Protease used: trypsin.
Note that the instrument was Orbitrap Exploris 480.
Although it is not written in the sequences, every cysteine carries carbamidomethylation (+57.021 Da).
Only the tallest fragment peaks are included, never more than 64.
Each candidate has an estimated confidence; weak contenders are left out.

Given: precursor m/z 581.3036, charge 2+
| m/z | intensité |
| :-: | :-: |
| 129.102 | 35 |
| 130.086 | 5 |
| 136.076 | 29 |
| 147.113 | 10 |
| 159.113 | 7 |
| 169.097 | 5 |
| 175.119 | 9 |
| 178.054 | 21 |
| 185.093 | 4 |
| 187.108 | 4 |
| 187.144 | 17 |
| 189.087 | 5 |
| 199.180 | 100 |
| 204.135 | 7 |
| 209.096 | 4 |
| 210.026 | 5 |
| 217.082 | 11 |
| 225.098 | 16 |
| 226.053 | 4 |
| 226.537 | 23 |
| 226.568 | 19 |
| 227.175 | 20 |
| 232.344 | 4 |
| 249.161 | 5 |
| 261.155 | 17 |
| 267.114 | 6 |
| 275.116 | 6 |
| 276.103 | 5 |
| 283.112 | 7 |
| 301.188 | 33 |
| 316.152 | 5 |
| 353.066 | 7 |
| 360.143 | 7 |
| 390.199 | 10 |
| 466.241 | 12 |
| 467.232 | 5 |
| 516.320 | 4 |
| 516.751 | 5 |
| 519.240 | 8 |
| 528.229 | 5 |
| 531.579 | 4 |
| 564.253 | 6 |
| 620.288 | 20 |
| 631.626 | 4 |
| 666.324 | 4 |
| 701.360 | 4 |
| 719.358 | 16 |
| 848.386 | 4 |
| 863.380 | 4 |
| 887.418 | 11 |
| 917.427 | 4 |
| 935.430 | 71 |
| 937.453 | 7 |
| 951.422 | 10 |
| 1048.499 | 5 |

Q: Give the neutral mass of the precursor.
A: That works out to 1160.593 Da: (m/z − 1.00728) × 2.

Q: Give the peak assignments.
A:
* 147.113 = y_1
* 261.155 = y_2
* 390.199 = y_3
* 519.240 = y_4
* 620.288 = y_5
* 719.358 = y_6
* 935.430 = y_8
* 227.175 = b_2
* 129.102 = y_1-18
* 130.086 = y_1-17
* 917.427 = y_8-18
* 199.180 = a_2
* 189.087 = int SE-28
* 217.082 = int SE
* 316.152 = int SEV

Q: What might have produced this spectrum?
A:
  LISEVTEENK | 99%

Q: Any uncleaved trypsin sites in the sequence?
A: None were missed.

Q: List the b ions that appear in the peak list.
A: b2.

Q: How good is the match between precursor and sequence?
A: Calculated m/z 581.3035 implies an error of +0.1 ppm.